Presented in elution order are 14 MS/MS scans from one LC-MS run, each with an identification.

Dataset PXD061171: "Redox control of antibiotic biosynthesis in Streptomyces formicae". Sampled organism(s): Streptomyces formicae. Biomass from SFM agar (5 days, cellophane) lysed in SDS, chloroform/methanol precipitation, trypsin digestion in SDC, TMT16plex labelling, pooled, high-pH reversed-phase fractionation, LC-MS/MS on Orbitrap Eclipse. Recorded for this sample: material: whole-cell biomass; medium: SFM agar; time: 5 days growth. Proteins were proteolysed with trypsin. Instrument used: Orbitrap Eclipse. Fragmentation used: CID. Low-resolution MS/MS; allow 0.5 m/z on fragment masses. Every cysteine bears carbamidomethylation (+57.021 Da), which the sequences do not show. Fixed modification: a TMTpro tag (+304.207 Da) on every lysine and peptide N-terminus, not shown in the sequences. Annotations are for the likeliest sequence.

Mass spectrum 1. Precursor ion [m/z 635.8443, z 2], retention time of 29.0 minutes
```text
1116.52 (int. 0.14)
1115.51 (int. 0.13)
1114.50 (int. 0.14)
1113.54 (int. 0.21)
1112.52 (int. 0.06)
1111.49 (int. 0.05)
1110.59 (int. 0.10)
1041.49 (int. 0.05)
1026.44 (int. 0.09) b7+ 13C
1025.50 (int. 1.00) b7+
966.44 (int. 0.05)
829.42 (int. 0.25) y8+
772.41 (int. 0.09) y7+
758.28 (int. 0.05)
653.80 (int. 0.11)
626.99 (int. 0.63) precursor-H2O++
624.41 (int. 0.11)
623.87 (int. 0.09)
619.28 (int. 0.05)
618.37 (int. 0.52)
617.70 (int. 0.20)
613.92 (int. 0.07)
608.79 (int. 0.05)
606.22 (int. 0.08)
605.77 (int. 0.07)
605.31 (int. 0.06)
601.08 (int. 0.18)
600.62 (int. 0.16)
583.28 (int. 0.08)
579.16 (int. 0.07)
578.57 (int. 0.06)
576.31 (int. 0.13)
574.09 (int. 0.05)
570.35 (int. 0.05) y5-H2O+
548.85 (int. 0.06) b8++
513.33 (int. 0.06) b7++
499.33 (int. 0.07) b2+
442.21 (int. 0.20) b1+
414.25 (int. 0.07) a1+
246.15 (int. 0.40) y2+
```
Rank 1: HGPSVQDAR
Assignment confidence: very likely, 95%
Next best: none in contention
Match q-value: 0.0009
Residues the ladder does not order: P3-D7

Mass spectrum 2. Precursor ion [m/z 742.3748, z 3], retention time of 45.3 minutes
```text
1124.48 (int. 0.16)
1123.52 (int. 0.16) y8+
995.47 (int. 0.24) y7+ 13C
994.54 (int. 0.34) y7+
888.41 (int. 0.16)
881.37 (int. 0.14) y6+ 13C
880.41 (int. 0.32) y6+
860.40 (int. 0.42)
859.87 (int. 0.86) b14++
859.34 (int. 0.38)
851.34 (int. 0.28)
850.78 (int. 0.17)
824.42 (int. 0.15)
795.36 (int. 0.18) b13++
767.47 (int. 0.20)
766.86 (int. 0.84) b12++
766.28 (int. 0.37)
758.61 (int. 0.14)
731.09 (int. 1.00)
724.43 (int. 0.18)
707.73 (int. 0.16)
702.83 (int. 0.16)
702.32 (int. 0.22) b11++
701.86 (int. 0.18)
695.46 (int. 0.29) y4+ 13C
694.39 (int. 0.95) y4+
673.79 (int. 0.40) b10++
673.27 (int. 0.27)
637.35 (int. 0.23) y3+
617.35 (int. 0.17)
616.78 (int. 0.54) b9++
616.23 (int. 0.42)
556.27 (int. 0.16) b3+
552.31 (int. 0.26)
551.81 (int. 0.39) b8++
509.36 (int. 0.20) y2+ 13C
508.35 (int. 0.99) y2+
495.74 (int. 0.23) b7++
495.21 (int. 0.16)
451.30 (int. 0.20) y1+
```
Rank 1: GGHSTMNLENGEGEGK
Assignment confidence: near certain, 99%
Next best: none in contention
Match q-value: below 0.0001
Residues the ladder does not order: G1-H3, S4-N7

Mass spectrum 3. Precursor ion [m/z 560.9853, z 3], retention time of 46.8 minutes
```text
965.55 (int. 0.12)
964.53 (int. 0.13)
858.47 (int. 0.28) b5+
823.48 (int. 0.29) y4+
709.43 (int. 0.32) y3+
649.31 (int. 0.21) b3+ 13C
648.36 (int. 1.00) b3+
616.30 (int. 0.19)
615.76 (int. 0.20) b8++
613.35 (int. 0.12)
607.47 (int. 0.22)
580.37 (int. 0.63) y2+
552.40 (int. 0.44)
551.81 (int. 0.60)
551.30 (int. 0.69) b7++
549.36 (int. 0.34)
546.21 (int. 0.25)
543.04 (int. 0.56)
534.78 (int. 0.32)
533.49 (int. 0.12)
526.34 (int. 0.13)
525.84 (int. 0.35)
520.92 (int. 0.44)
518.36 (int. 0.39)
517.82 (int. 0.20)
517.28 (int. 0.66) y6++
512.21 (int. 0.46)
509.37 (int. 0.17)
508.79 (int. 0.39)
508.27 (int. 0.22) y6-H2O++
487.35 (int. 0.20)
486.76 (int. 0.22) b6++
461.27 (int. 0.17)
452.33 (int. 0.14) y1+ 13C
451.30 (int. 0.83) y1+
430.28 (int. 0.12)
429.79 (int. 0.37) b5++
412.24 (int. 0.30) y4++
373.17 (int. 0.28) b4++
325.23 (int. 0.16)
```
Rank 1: SQQPLNEEK
Assignment confidence: near certain, 99%
Next best: none in contention
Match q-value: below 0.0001
Residues the ladder does not order: S1-Q3

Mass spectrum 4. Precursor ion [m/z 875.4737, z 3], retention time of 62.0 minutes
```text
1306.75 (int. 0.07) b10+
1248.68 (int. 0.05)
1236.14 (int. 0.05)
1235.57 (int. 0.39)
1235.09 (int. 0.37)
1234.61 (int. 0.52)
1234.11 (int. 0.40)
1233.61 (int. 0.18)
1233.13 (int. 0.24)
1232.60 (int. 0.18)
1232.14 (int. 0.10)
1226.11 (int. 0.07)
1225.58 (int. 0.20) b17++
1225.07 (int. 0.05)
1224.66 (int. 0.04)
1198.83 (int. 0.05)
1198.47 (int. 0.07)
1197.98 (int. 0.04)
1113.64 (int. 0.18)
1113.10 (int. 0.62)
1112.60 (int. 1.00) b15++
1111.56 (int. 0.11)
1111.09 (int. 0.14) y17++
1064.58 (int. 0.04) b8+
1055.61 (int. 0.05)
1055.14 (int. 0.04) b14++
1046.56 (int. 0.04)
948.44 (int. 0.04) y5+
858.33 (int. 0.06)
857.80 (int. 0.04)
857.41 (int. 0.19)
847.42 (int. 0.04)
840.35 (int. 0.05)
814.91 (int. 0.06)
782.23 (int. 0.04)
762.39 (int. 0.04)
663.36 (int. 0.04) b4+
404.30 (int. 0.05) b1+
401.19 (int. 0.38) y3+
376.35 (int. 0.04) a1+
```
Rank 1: VSTAGEQSLEELQKDPER
Assignment confidence: very likely, 90%
Next best: none in contention
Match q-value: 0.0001
Residues the ladder does not order: S2-A4, G5-S8, L9-E10, E11-Q13, P16-E17

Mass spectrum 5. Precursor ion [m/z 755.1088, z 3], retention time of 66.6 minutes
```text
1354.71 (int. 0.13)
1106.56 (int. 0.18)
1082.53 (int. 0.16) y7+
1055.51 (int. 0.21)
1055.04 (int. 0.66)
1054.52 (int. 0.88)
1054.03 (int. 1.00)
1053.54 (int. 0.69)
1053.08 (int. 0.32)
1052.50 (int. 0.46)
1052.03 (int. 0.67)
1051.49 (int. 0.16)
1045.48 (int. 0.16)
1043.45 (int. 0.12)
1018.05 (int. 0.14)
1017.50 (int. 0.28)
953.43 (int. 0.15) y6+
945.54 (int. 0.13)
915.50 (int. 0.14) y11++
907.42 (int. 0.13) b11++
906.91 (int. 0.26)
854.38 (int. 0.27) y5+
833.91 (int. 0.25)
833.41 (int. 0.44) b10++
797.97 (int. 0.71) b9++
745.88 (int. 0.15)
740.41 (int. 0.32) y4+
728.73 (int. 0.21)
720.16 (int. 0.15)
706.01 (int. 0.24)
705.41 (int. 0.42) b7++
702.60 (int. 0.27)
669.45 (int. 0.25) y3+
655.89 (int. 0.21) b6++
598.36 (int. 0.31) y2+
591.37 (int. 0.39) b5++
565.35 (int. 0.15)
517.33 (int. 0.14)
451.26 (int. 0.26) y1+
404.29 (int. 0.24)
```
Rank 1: EVTKDEVNAAFK
Assignment confidence: near certain, 99%
Next best: none in contention
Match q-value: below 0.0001
Residues the ladder does not order: V2-D5

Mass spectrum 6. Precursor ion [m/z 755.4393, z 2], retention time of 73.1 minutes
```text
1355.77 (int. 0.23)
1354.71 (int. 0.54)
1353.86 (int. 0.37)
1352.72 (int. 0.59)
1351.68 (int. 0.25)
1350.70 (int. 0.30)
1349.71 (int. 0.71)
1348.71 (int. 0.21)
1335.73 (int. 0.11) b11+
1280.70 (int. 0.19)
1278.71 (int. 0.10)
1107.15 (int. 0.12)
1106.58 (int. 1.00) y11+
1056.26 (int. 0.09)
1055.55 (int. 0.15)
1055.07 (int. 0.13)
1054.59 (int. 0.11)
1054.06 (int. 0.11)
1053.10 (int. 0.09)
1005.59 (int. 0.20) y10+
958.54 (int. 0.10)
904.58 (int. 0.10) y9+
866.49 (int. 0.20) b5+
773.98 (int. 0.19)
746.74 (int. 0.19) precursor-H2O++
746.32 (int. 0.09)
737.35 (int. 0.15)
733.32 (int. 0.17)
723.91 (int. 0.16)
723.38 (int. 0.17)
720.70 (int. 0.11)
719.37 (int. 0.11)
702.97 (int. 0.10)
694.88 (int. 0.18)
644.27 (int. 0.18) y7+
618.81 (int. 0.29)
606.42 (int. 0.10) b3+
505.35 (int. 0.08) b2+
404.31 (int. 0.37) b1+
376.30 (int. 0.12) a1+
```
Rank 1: VTTFLGGANAVR
Assignment confidence: very likely, 90%
Next best: none in contention
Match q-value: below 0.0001
Residues the ladder does not order: F4-L5, G6-V11

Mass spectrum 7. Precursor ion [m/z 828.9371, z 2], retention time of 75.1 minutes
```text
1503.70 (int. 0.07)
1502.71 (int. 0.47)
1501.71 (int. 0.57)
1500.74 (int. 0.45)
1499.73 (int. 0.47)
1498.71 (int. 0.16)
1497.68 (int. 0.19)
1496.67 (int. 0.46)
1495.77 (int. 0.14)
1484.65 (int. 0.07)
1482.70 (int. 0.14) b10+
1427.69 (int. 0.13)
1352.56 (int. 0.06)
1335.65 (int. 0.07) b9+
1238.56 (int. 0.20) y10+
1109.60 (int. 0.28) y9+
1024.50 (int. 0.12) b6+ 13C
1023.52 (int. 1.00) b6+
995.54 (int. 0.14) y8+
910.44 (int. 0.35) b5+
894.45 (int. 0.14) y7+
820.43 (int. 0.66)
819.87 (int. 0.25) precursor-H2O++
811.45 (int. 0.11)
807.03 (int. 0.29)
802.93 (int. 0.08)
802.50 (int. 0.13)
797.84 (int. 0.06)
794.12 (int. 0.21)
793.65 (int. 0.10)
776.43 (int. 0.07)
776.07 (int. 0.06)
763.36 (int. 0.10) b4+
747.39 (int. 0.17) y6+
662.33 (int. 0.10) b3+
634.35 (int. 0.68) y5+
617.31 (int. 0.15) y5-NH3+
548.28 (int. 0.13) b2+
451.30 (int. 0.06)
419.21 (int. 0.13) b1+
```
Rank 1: NENTFLPTNFR
Assignment confidence: near certain, 99%
Next best: none in contention
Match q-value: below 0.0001
Residues the ladder does not order: P7-N9

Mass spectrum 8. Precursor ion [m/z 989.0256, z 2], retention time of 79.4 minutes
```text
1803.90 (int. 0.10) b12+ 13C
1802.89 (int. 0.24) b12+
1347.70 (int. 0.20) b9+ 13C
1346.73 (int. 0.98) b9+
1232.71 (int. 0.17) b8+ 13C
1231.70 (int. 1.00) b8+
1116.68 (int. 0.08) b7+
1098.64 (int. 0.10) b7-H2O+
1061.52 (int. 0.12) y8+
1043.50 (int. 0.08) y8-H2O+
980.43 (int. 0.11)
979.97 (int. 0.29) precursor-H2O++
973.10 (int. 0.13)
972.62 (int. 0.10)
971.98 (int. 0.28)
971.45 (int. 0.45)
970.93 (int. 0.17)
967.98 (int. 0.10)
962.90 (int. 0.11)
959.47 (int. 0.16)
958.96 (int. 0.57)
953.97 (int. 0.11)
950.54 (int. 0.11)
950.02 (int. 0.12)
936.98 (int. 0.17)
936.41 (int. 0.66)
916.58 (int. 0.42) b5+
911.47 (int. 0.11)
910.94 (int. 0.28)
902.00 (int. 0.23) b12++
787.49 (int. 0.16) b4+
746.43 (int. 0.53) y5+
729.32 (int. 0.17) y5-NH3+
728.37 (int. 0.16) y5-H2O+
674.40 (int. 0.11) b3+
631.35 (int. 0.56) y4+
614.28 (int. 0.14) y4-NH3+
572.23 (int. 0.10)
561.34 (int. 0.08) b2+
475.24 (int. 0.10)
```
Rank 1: QQLLESIDDWNRR
Assignment confidence: near certain, 99%
Next best: none in contention
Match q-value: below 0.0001
Residues the ladder does not order: Q1-Q2, S6-I7, W10-R12

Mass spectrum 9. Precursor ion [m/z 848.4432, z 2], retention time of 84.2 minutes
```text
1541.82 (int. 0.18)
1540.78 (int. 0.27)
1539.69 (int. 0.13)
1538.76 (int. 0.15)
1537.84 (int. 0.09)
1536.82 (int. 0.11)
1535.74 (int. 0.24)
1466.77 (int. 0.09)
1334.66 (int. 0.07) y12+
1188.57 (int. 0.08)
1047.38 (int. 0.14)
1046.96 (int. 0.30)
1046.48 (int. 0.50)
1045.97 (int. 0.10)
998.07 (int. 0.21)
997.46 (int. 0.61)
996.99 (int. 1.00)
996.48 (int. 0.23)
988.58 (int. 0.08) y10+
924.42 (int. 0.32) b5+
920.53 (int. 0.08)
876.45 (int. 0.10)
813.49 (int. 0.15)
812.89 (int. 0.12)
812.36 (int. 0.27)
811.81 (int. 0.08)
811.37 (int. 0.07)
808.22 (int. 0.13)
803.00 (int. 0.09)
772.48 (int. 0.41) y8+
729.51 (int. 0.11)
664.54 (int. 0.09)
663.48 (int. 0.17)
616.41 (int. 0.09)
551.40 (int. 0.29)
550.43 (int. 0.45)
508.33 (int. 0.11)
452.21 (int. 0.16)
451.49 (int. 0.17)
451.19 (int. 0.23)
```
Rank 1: GCWTDAAALLASR
Assignment confidence: very likely, 90%
Next best: none in contention
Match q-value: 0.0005
Residues the ladder does not order: C2-W3, T4-D5, A6-R13

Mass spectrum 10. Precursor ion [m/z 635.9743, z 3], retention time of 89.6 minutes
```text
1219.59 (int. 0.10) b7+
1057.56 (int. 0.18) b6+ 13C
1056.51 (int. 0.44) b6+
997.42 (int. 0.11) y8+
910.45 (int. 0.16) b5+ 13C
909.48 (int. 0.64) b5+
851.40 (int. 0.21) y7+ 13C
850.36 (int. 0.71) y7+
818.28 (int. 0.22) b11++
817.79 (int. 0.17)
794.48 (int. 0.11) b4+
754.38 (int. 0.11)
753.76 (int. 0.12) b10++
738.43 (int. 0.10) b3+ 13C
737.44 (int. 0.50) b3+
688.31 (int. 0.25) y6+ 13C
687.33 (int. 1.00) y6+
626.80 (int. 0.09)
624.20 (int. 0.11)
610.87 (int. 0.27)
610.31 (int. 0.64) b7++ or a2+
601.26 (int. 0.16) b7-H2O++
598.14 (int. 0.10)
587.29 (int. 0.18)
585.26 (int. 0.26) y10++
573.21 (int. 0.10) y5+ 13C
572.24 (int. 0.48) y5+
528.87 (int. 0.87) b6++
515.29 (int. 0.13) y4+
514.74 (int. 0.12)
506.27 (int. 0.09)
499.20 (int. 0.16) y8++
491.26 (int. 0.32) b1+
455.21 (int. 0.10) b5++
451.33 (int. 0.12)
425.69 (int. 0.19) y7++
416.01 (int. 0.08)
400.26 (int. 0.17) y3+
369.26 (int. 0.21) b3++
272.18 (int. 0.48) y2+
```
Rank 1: WFVGDFYDGDQPR
Assignment confidence: near certain, 99%
Next best: none in contention
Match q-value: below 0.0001
Residues the ladder does not order: F2-V3, P12-R13

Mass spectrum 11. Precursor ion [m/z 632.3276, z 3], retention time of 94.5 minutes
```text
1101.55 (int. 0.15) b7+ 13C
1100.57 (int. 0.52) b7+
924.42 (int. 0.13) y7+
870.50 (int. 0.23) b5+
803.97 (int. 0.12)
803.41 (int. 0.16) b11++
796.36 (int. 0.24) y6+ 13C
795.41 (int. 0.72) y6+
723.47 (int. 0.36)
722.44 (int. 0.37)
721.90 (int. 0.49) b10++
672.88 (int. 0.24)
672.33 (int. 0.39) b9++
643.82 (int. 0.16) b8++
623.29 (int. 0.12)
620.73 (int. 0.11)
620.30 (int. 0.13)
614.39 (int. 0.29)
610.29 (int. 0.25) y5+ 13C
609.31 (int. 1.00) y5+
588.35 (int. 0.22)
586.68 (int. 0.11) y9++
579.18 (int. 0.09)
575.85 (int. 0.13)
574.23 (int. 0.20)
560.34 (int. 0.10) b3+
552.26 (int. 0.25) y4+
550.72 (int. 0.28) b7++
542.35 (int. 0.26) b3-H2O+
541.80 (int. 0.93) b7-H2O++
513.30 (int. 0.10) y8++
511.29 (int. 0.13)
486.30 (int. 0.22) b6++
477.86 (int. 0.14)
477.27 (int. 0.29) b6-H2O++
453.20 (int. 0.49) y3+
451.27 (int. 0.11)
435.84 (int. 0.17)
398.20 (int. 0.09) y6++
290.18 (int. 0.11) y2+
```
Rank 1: VVGYFTEWGVYDR
Assignment confidence: near certain, 99%
Next best: none in contention
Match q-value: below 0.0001
Residues the ladder does not order: V1-G3, D12-R13

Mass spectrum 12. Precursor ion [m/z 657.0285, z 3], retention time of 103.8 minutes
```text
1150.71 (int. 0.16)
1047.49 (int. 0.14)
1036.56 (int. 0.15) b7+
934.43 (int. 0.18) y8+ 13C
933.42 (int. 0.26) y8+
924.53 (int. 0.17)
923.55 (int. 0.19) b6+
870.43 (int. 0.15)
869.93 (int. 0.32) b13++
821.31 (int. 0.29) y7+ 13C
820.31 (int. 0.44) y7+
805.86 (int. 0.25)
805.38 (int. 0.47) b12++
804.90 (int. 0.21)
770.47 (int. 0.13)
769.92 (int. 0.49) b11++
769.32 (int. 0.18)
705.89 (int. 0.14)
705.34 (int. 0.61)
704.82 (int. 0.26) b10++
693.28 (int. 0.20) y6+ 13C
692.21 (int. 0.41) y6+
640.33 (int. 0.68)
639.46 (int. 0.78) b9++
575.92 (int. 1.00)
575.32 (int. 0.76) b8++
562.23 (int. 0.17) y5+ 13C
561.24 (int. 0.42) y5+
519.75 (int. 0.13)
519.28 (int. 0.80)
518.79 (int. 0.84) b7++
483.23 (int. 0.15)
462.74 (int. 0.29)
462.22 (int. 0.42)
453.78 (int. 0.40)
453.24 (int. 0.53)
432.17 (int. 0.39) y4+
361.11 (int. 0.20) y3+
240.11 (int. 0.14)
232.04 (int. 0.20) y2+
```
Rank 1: TFVATVLLQMEAEGR
Assignment confidence: near certain, 99%
Next best: none in contention
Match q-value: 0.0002
Residues the ladder does not order: T1-V6, G14-R15

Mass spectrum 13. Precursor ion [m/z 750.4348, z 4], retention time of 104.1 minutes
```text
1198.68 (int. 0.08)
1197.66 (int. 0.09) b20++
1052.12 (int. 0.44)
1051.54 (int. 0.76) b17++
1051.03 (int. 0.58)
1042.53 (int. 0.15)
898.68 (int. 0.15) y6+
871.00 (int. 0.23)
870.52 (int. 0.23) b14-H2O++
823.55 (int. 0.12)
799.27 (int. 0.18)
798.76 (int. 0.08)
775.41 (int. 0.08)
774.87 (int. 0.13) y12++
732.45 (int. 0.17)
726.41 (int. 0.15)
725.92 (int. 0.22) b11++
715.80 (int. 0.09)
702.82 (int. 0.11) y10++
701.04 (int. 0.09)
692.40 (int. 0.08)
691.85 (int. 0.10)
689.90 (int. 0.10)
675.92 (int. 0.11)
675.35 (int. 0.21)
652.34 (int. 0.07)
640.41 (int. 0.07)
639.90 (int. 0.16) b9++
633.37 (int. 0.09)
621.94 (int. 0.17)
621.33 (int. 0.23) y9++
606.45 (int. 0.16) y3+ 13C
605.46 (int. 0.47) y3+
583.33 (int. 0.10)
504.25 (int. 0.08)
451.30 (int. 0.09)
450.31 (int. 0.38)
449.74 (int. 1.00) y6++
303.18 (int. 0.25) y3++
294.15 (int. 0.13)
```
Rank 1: VVAYDTLVLATGSYPFVPPVPGK
Assignment confidence: very likely, 90%
Next best: none in contention
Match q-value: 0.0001
Residues the ladder does not order: V1-L9, A10-T11, G12-S13, P15-V17, P18-V20, P21-K23

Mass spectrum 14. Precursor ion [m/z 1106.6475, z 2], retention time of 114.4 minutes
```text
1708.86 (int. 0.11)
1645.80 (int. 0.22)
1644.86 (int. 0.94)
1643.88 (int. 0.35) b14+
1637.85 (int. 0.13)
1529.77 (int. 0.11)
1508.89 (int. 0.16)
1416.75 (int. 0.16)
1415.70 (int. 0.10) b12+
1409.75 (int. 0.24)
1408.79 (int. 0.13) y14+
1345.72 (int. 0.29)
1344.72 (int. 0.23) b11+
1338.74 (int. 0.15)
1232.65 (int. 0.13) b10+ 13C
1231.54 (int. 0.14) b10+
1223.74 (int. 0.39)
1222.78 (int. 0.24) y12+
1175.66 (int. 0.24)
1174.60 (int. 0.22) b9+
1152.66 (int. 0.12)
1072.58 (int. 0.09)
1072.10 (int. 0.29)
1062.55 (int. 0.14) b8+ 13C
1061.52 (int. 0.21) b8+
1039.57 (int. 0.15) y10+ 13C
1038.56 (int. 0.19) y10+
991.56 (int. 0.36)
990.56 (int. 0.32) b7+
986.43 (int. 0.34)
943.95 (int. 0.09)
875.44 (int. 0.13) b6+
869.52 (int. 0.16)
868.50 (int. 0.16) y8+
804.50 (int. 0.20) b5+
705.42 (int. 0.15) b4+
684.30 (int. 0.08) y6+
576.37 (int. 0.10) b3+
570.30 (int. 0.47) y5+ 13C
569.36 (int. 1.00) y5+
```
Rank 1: SLAEVADALGIAIDPLLAR
Assignment confidence: near certain, 99%
Next best: none in contention
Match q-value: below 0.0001
Residues the ladder does not order: S1-A3, P15-R19